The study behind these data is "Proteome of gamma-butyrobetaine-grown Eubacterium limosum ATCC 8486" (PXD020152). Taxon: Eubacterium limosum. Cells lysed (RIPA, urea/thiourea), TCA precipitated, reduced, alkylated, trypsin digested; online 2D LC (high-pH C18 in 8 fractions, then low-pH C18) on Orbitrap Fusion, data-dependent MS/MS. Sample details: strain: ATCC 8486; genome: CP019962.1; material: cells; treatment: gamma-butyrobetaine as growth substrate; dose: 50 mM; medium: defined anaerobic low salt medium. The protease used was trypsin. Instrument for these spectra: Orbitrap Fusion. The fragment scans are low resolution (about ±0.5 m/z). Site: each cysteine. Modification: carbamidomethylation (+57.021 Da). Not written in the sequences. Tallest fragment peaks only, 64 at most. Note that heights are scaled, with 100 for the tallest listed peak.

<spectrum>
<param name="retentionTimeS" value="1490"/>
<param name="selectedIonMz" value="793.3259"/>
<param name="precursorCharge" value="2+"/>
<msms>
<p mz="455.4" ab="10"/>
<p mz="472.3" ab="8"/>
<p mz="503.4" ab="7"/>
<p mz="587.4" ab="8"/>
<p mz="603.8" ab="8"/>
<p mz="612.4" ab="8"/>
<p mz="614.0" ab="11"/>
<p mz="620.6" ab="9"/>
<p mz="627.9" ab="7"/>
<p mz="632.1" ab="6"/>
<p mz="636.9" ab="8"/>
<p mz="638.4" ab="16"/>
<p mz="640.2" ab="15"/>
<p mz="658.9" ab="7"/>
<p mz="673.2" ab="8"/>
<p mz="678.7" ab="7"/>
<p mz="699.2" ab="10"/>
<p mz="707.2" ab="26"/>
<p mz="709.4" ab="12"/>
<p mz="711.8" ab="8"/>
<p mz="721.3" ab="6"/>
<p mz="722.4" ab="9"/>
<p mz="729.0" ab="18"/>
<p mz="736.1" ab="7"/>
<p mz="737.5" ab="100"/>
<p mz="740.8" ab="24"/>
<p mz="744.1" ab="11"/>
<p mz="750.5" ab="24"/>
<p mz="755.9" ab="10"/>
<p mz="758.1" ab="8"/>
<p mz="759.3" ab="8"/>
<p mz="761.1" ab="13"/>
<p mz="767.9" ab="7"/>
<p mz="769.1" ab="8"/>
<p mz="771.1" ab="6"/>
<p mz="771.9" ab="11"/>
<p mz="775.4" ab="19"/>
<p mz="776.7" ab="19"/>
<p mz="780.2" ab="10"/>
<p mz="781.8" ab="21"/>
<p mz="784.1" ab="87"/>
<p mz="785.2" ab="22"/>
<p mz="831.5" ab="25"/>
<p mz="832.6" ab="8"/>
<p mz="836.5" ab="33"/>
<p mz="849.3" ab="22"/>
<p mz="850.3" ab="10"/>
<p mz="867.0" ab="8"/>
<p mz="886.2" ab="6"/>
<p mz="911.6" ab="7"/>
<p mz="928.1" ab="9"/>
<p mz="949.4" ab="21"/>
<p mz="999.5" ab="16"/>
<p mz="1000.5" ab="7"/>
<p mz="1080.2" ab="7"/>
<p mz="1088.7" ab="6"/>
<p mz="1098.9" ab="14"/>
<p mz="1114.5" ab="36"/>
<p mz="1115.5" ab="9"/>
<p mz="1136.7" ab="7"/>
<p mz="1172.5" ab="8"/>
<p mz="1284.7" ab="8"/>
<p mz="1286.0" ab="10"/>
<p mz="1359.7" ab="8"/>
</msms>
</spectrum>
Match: ATEGLDYVN(+0.98)GDCDR, 0.90
Modified residues: deamidation on N9
Calculated monoisotopic mass: 1584.6362 Da
Intensity explained: 41%
Backbone bonds with an ion: 7 of 13
Precursor neutral mass: 1584.637 Da
Stretches of unproven order: T2-E3, G4-L5, N9-D11, C12-R14
Peak annotations:
472.3	b5
587.4	b6
737.5	y6
750.5	b7
758.1	y13++
784.1	prec-H2O++
831.5	b8-H2O
832.6	b8-H2O isotope
836.5	y7
999.5	y8
1000.5	y8 isotope
1114.5	y9
1115.5	y9 isotope
1136.7	b11
1284.7	y11